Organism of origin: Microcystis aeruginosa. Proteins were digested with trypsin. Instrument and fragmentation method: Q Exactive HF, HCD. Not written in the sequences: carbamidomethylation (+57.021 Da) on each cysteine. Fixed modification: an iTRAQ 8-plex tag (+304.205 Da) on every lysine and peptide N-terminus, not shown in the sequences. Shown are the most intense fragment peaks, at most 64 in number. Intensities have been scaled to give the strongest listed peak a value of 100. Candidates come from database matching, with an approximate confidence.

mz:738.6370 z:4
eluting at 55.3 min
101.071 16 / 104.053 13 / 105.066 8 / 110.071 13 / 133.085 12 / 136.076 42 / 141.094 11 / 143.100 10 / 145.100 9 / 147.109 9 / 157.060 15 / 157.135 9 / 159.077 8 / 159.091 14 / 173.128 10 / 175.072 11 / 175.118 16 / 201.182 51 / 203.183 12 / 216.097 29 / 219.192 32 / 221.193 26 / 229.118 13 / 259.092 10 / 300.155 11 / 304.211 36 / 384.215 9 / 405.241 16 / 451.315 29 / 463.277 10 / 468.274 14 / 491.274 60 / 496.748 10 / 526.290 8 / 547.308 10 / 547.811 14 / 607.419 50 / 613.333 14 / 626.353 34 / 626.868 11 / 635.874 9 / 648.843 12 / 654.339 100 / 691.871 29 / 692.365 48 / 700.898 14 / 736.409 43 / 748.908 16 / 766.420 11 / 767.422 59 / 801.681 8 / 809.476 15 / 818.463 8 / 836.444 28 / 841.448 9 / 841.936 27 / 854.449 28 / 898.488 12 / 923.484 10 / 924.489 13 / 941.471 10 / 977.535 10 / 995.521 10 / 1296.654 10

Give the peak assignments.
imm Q: 101.071
imm M: 104.053
imm Y: 136.076
SS-H2O internal: 157.060
SA internal: 159.077
SS internal: 175.072
y1: 175.118
SQ internal: 216.097
LD internal: 229.118
LDA internal: 300.155
y2^2: 304.211
y4^2: 405.241
a2: 463.277
b2: 491.274
y7^2: 547.811
y2: 607.419
y8^2: 613.333
a3: 626.353
y9^2: 648.843
b3: 654.339
y10^2: 692.365
y11^2: 748.908
b4: 767.422
y4: 809.476
b5-H2O: 836.444
y13^2: 841.936
b5: 854.449
y14^2: 898.488
b6-H2O: 923.484
y5: 924.489
b6: 941.471
y6-H2O: 977.535

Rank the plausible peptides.
GEYLSSSQLDALSAMVADSN[Deamidated]KR
How sure: very high, 99%

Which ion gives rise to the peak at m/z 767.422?
Peak m/z 767.422 -> b4: the first 4 residues (GEYL), charge 1+.

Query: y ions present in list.
y1, y2, y4, y5, y7, y8, y9, y10, y11, y13 and y14.

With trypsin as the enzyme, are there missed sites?
Number missed: 1, directly after K21.